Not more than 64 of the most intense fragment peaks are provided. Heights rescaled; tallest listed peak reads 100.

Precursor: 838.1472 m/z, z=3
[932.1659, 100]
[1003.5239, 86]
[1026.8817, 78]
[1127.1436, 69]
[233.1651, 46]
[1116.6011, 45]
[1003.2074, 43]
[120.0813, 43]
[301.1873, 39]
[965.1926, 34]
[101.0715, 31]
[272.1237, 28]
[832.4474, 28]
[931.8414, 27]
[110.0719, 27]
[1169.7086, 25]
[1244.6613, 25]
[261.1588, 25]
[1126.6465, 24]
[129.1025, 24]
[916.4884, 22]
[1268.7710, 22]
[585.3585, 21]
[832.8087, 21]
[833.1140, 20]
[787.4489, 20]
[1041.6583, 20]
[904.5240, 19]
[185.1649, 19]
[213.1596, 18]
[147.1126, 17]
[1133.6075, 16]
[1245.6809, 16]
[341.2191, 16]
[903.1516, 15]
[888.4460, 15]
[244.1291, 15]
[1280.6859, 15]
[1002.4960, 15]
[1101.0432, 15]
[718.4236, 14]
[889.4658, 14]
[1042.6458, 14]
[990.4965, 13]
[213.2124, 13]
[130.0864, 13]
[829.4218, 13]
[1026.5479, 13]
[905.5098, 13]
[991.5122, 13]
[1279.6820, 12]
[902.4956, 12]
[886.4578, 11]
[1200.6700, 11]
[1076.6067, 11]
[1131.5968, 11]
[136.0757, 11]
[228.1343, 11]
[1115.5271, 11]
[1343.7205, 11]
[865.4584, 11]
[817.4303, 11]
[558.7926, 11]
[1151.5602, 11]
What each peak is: immonium Q 101.0715; immonium F 120.0813; y1-H2O 129.1025; y1-NH3 130.0864; y1 147.1126; a2 233.1651; y2-NH3 244.1291; b2 261.1588; internal IQV 341.2191; b10^2+ 585.3585; b6 718.4236; y6 787.4489; y7 916.4884; y8 1003.5239; b9 1041.6583; y9 1116.6011; b19^2+ 1126.6465; b10 1169.7086; y10 1244.6613; b11 1268.7710; y11 1343.7205
Match: LFTTVRPLIQVQLSEEQIRNK - confident
Mods: none
Formula: C112H190N32O33
Explained intensity: 38%
Protein: Unconventional myosin-XVIIIa (Myo18a, Q9JMH9)
Organism: Mus musculus
Order not shown by the fragments: L1-F2, T3-R6, P7-I9, E16-R19

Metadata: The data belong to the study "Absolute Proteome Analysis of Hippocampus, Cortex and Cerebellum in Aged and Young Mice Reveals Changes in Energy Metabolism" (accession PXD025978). The analysed material came from Mus musculus. Experimental condition: strain: C57BL/10J; extract: SDS lysate, MED FASP LysC and trypsin digest. Digested with trypsin. MS instrument: Q Exactive HF | fragmentation: HCD.